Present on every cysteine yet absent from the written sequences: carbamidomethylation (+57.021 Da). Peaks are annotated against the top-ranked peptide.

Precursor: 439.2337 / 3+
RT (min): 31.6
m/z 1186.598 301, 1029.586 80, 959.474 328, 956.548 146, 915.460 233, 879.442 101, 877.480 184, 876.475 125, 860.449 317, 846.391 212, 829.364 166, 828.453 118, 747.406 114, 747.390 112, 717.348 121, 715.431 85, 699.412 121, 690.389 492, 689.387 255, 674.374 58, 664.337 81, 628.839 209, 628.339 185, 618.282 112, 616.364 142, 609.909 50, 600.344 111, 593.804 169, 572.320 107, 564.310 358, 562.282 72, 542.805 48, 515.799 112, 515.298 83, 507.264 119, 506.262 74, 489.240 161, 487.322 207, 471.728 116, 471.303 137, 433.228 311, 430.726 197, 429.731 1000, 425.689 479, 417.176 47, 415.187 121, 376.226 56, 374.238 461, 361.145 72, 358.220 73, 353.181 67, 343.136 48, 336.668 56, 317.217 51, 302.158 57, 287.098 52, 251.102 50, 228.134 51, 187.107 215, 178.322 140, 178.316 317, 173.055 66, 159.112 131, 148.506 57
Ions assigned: y3 +IGK 317.217 | y3²⁺ 159.112 | y4 +G 374.238 | y5 +I 487.322 | y6 +E 616.364 | y7 +V 715.431 | y10 +GKE 1029.586 | y10²⁺ 515.298 | y11²⁺ +N 572.320 | z4 358.220 | z5 +I 471.303 | z6 +E 600.344 | z7 +V 699.412 | z8 +E 828.453 | z9 +K 956.548 | z11²⁺ +NG 564.310 | b2 +DG 173.055 | b3 +N 287.098 | b8 829.364 | b8²⁺ 415.187 | b9²⁺ +I 471.728 | c4 361.145 | c5 +K 489.240 | c6 +E 618.282 | c7 +V 717.348 | c8 +E 846.391 | c9 +I 959.474 | c12 +GIG 1186.598 | c12²⁺ 593.804 | y2-NH3 187.107 | parent-H2O³⁺ 433.228 | internal GIG 228.134
Best candidate: DGNGKEVEIGIGK
Est. probability: 0.99
Molecular formula: C55H94N16O21
Precursor error: +1.0 ppm
Matched intensity: 47%
Bonds covered: 10 of 12

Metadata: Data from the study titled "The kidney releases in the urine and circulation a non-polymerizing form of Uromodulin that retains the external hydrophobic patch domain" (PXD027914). Conditions of this sample: organism: Homo sapiens; method: Orbitrap Fusion Lumos, trypsin digest, EThcD. The digestion used trypsin. Ions fragmented via EThcD.